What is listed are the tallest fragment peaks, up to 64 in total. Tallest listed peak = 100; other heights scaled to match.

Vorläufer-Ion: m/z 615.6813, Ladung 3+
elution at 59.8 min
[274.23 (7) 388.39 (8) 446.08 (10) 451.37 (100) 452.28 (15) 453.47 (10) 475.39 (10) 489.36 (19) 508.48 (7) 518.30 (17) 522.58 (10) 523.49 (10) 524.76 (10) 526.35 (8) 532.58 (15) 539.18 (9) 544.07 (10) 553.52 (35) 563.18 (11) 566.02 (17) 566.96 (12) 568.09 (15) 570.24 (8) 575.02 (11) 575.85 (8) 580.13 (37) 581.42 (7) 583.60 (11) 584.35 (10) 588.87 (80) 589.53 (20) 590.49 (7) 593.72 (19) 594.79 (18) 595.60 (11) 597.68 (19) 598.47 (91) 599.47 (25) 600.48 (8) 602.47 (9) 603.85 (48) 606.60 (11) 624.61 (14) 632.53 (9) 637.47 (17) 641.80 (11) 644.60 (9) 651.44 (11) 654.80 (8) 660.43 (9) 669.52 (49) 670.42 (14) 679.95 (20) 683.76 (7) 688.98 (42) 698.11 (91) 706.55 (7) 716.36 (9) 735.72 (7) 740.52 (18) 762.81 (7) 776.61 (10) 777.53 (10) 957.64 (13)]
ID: ETHSALGPALQAAFK[TMTpro], probability 99%
Modified residues: a TMTpro tag on K15
Formula: C77[13C]7H134N20[15N]2O24
Calculated mass: 1844.0117 Da
Protein's organism: Homo sapiens
Fragment annotation:
451.37,y1
452.28,y1 M+1
489.36,b10^2+
526.35,b5
553.52,b11^2+
581.42,y2-NH3
588.87,b12^2+
598.47,y2
599.47,y2 M+1
603.85,y9^2+
624.61,b13^2+
660.43,y10^2+
669.52,y3
670.42,y3 M+1
688.98,b14-H2O^2+
698.11,b14^2+
740.52,y4

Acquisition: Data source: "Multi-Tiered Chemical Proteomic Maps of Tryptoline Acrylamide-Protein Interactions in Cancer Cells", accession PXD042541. Sample species: Homo sapiens. Cleavage enzyme: trypsin. Fragmentation: CID. MS2 resolution: low (0.5 m/z tolerance).